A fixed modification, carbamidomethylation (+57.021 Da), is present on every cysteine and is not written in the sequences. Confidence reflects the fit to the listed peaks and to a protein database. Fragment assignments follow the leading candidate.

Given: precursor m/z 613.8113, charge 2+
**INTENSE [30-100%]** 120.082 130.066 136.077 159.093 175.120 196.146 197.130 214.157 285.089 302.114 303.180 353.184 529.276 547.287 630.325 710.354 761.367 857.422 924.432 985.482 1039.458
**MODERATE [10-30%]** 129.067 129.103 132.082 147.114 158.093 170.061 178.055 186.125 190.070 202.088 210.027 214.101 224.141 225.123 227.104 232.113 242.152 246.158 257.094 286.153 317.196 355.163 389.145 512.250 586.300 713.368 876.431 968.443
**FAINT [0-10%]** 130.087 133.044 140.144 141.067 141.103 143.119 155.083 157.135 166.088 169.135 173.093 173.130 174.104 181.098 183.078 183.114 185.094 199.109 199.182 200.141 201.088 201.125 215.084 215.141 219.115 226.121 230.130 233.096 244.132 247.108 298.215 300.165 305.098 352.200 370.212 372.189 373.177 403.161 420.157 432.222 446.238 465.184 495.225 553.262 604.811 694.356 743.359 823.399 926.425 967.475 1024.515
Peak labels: 175.120 -> y1 | 246.158 -> y2 | 317.196 -> y3 | 446.238 -> y4 | 547.287 -> y5 | 710.354 -> y6 | 857.422 -> y7 | 985.482 -> y8 | 242.152 -> b2 | 370.212 -> b3 | 158.093 -> y1-NH3 | 300.165 -> y3-NH3 | 529.276 -> y5-H2O | 967.475 -> y8-H2O | 224.141 -> b2-H2O | 225.123 -> b2-NH3 | 352.200 -> b3-H2O | 353.184 -> b3-NH3 | 214.157 -> a2 | 604.811 -> precursor-H2O++ | 373.177 -> internal TEAA | 120.082 -> F immonium | 136.077 -> Y immonium
Putative peptide: QLQFYTEAAR (high)
Mass error: -0.9 ppm | Explained intensity: 37% | Cleavages seen: 8 of 9 | Protein: Coiled-coil and C2 domain-containing protein 1A (CC2D1A, Q6P1N0) | Protein's organism: Homo sapiens | Neutral mass: 1225.608 Da

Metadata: Origin (species): Homo sapiens. Proximity-labelling proteomics to find proteins interacting with the Kv1.3 potassium channel in Jurkat T cells. TurboID was fused to the N or C terminus of Kv1.3, or to a C-terminal fusion lacking the PDZ-binding motif, and stably expressed. Biotinylated proteins (streptavidin pull-down) and whole-cell proteomes were compared with untransduced control cells (n=3 per group). Sample details: strain: Jurkat clone E6-1; material: cells; medium: RPMI-1640 with 10% FBS. Cleaved with trypsin. Which instrument? Q Exactive. Charge deconvolution was applied to those fragments whose charge was readable.